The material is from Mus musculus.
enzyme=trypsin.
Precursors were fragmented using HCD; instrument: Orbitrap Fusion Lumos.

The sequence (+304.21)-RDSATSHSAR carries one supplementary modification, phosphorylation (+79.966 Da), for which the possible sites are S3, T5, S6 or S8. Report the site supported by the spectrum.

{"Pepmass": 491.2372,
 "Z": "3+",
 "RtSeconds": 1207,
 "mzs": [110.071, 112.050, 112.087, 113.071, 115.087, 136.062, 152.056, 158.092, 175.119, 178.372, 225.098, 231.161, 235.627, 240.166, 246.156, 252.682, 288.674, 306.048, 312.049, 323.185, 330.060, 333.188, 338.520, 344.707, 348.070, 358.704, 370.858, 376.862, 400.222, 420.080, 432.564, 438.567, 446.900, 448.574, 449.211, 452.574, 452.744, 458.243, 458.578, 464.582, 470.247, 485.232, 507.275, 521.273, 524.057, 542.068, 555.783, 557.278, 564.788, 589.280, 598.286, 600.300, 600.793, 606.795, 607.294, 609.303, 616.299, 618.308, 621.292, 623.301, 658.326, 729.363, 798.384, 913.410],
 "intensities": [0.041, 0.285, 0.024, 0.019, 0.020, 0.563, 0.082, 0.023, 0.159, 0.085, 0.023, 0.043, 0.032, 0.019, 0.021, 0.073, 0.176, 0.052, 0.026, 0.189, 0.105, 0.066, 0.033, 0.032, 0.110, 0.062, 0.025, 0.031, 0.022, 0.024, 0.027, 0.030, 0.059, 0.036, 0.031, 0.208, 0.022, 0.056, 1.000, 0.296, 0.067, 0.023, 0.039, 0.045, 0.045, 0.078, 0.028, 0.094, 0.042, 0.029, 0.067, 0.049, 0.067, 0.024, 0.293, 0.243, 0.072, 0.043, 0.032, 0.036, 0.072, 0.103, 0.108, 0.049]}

Answer: S3 ((+304.21)-RDS(+79.97)ATSHSAR). Judged by y6 at 658.326 and y7 at 729.363, the fit is to S3 and not to T5. Take y5 at 557.278, y6 at 658.326 and y7 at 729.363: this evidence fits S3 and not S6. With the modification on S3 there is a fit to y5 at 557.278, y6 at 658.326 and y7 at 729.363; with it on S8 there is not.

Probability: 0.99
Assignments: {"110.071": "immonium H", "112.087": "immonium R-17", "158.092": "y1-17", "175.119": "y1", "225.098": "SH internal", "231.161": "b1^2", "235.627": "y4^2", "246.156": "y2", "288.674": "b2^2", "323.185": "b3-98^2", "333.188": "y3", "358.704": "b4-98^2", "449.211": "b5-18^2", "452.744": "b6-98^2", "458.578": "p-98^3", "470.247": "y4", "485.232": "p-18^3", "521.273": "b7-98^2", "557.278": "y5", "564.788": "b8-98^2", "658.326": "y6", "729.363": "y7", "798.384": "y8-98", "913.410": "y9-98"}